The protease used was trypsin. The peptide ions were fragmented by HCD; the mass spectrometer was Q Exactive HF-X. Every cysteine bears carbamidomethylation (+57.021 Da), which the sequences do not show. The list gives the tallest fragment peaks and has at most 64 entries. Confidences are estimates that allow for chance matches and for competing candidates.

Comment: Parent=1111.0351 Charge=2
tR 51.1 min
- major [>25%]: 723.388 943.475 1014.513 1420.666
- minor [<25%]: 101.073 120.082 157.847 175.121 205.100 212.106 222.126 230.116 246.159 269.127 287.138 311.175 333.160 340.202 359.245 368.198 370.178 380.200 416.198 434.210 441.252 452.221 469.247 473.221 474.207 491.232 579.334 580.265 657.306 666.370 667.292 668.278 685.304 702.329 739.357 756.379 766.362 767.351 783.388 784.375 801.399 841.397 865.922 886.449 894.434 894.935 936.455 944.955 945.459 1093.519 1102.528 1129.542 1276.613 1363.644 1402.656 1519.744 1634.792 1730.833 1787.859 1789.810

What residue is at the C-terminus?
It is arginine (R).

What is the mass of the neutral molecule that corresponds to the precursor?
2220.056 Da, the result of (m/z minus 1.00728) times 2.

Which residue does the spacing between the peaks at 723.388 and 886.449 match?
With a residue mass of 163.063, tyrosine (Y) matches the gap of 163.061.

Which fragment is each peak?
175.121 [y1], 246.159 [y2], 359.245 [y3], 579.334 [y5], 666.370 [y6], 723.388 [y7], 886.449 [y8], 943.475 [y9], 1014.513 [y10], 1129.542 [y11], 1276.613 [y12], 1363.644 [y13], 1420.666 [y14], 1519.744 [y15], 1730.833 [y17], 865.922 [y17(2+)], 1787.859 [y18], 894.434 [y18(2+)], 944.955 [y19(2+)], 205.100 [b2], 333.160 [b3], 434.210 [b4], 491.232 [b5], 702.329 [b7], 801.399 [b8], 945.459 [b10], 1402.656 [y14-18], 416.198 [b4-18], 473.221 [b5-18], 474.207 [b5-17], 685.304 [b7-17], 783.388 [b8-18], 784.375 [b8-17], 841.397 [b9-17], 1102.528 [prec-17(2+)], 212.106 [internal PN], 230.116 [internal QT], 269.127 [internal GPN], 287.138 [internal GQT], 311.175 [internal PNV], 368.198 [internal GPNV], 370.178 [internal TGPN], 101.073 [Q immonium], 120.082 [F immonium], 894.935 [y18(2+) 13C]

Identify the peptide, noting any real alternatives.
FGQTGPNVGSFDAGYGSGYLAR (confidence 99%)